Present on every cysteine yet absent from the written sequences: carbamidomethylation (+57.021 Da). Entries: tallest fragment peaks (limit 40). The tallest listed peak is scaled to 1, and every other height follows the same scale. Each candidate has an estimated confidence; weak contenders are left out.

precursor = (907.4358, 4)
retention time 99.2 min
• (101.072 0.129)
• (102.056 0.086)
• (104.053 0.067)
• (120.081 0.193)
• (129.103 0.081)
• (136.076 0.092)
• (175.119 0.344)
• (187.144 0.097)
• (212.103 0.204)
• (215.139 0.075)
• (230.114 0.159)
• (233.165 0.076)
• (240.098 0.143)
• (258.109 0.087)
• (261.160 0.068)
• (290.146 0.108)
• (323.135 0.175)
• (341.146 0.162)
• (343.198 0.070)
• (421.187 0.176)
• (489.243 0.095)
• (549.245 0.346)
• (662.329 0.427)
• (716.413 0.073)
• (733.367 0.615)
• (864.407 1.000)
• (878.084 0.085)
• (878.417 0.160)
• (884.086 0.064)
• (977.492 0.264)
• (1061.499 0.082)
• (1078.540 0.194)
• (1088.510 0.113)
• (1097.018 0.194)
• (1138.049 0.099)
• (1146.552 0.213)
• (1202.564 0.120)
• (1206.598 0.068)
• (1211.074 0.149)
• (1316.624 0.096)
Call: QTLLEKDYFLASASCHQEAVEQTIMALQMDR, confident
Calculated mass: 3625.7215 Da
Error: -2.0 ppm
Share of listed intensity explained: 88%
Bonds covered: 15 of 30
Protein match: Serine/threonine-protein phosphatase 4 regulatory subunit 1 (PPP4R1, Q8TF05)
Species: Homo sapiens
Precursor neutral mass: 3625.714 Da
Residues whose order the peaks leave open: Q1-T2, L4-E18
Peak labels:
• (101.072 0.129) a1
• (102.056 0.086) Imm-E
• (104.053 0.067) Imm-M
• (120.081 0.193) Imm-F
• (129.103 0.081) unknown
• (136.076 0.092) Imm-Y
• (175.119 0.344) y1
• (187.144 0.097) int. TL-CO
• (212.103 0.204) b2-H2O
• (215.139 0.075) int. TL
• (230.114 0.159) b2
• (233.165 0.076) int. FL-CO
• (240.098 0.143) int. QE-H2O
• (258.109 0.087) int. QE
• (261.160 0.068) int. FL
• (290.146 0.108) y2
• (323.135 0.175) unknown
• (341.146 0.162) unknown
• (343.198 0.070) b3
• (421.187 0.176) y3
• (489.243 0.095) unknown
• (549.245 0.346) y4
• (662.329 0.427) y5
• (716.413 0.073) unknown
• (733.367 0.615) y6
• (864.407 1.000) y7
• (878.084 0.085) unknown
• (878.417 0.160) unknown
• (884.086 0.064) b23^3+
• (977.492 0.264) y8
• (1061.499 0.082) b18^2+
• (1078.540 0.194) y9
• (1088.510 0.113) b19-NH3^2+
• (1097.018 0.194) b19^2+
• (1138.049 0.099) b20-NH3^2+
• (1146.552 0.213) b20^2+
• (1202.564 0.120) b21-NH3^2+
• (1206.598 0.068) y10
• (1211.074 0.149) b21^2+
• (1316.624 0.096) b23-H2O^2+

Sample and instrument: Sample species: Homo sapiens. Conditions of this sample: material: bladder tissue; method: LC-MS/MS, Q Exactive HF. The enzyme used for digestion was trypsin. The fragments were produced by HCD.